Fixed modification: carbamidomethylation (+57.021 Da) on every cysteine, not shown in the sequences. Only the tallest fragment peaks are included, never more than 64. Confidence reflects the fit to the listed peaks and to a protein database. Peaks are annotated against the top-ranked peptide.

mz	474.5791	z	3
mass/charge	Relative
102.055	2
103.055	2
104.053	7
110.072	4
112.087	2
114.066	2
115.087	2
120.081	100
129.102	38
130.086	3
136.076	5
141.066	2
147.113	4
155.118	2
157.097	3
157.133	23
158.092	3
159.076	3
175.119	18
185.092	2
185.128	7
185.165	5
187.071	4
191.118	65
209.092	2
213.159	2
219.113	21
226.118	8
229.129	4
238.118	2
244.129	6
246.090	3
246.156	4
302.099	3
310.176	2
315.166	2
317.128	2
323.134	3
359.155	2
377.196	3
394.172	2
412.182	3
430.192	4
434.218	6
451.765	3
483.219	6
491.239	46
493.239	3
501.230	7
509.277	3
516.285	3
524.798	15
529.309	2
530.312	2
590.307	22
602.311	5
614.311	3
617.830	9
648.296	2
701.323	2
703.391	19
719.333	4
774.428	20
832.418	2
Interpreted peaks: immonium F at 120.081, a2 at 191.118, y5 at 491.239, internal VG-CO at 129.102, internal AL-CO at 157.133, y6 at 590.307, b2 at 219.113, y8 at 774.428, y7 at 703.391, y1 at 175.119, immonium M at 104.053, internal AL at 185.128, internal DK at 244.129, y4 at 434.218, internal LV-CO at 185.165, y12^2+ at 602.311, y2 at 246.156, internal AD at 187.071, y2-NH3 at 229.129, internal ADDK at 430.192, b7 at 719.333, y1-NH3 at 158.092, internal VG at 157.097, y10^2+ at 509.277, internal AD-CO at 159.076, y9^2+ at 451.765, internal ADD at 302.099, internal GGM at 246.090, y3 at 377.196, b6 at 648.296, immonium R-NH3 at 112.087, internal DKA at 315.166, internal GGMA at 317.128, b8 at 832.418, internal LV at 213.159, internal DDK at 359.155, b7-H2O at 701.323
ID: AFADDKALVGGMAR (prob. 0.99)
Chemical formula: C61H100N18O19S; Theoretical neutral mass: 1420.7133 Da; Mass error: +1.5 ppm; Share of listed intensity explained: 83%; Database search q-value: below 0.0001; From protein: Acetyl-coenzyme A carboxylase carboxyl transferase subunit alpha (accA, B6EJW4); Protein's organism: Aliivibrio salmonicida; Precursor neutral mass: 1420.715 Da

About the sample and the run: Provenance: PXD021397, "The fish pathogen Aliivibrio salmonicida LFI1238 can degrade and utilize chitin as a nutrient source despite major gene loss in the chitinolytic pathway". Sample species: Aliivibrio salmonicida LFI1238. Sample details: strain: LFI1238; medium: minimal medium with 1% beta-chitin as sole carbon source; time: mid-exponential phase. The protease used was trypsin. Data were collected with HCD fragmentation on Q Exactive.